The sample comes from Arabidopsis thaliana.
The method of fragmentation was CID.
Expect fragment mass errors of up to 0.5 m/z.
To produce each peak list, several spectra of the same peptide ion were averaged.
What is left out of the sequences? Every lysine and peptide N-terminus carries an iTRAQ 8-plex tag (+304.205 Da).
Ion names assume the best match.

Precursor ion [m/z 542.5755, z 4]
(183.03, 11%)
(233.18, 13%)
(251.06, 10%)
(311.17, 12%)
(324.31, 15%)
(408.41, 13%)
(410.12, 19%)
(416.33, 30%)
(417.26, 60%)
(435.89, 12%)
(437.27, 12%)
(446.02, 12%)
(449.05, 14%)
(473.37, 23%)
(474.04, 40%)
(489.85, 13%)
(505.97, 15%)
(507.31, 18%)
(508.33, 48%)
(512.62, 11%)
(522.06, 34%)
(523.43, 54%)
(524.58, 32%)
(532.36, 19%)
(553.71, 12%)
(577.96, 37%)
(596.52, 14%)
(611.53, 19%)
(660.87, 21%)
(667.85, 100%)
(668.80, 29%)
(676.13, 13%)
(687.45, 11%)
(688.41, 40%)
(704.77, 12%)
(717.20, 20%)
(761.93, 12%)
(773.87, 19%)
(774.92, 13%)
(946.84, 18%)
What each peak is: y3²⁺ (311.17), y5²⁺ (416.33), b6²⁺ (417.26), b7²⁺ (474.04), y2 (508.33), y9²⁺ (611.53), y10²⁺ (667.85), b13²⁺ (773.87)
Call: SALASVIMGMAPILGK
Confidence in the match: 0.90
Next best: none found
PTMs: only the fixed ones
Elemental formula: C83[13C]14H171N23[15N]2O25S2
Calculated monoisotopic mass: 2166.2730 Da
Matched intensity: 35%
Backbone bonds with an ion: 5 of 15
Source protein: Serine/threonine-protein phosphatase 2A 65 kDa regulatory subunit A alpha isoform (PP2AA1, Q38845)
Location: 337-352
Protein's organism: Arabidopsis thaliana